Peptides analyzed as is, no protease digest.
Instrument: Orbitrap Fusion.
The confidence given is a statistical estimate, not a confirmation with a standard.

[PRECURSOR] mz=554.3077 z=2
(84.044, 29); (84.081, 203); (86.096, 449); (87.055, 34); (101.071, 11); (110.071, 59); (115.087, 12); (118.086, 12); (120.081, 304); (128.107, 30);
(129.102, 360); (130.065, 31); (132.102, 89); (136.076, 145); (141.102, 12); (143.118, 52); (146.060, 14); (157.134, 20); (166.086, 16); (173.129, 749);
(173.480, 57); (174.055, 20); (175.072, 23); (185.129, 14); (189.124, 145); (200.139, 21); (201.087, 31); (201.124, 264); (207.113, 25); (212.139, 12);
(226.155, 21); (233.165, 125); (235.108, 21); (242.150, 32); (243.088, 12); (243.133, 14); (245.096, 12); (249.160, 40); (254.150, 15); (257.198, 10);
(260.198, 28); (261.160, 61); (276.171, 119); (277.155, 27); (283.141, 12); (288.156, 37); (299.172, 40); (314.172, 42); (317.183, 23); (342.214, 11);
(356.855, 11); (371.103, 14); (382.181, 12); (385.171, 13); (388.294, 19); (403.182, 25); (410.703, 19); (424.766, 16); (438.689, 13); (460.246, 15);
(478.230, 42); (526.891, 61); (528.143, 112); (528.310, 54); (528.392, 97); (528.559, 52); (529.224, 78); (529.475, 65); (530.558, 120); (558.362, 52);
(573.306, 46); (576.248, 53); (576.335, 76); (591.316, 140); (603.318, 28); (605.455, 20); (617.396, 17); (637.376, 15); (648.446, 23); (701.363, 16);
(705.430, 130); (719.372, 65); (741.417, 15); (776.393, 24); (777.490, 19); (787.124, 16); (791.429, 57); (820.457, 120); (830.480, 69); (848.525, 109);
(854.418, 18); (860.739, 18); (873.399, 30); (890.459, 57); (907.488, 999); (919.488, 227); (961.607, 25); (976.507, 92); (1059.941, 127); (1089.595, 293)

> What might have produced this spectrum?
SLSDFKIQGL
Assignment confidence: high, 99%

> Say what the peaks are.
84.044 = Q-NH3 immonium, 84.081 = K-NH3 immonium, 86.096 = L/I immonium, 101.071 = Q immonium, 120.081 = F immonium, 132.102 = y1, 173.129 = a2, 189.124 = y2, 201.124 = b2, 242.150 = internal-IQ, 276.171 = internal-FK, 288.156 = b3, 299.172 = y3-H2O, 317.183 = y3, 385.171 = b4-H2O, 403.182 = b4, 460.246 = b8^2, 478.230 = internal-SDFK, 558.362 = y5, 705.430 = y6, 791.429 = b7, 820.457 = y7, 890.459 = y8-NH3, 907.488 = y8, 919.488 = b8, 976.507 = b9
Likely co-fragmented peptide: FLAEIFKKI/2 at m/z 554.84, with 260.198 = y2, 261.160 = b2, 388.294 = y3, 648.446 = y5, 777.490 = y6, 848.525 = y7, 961.607 = y8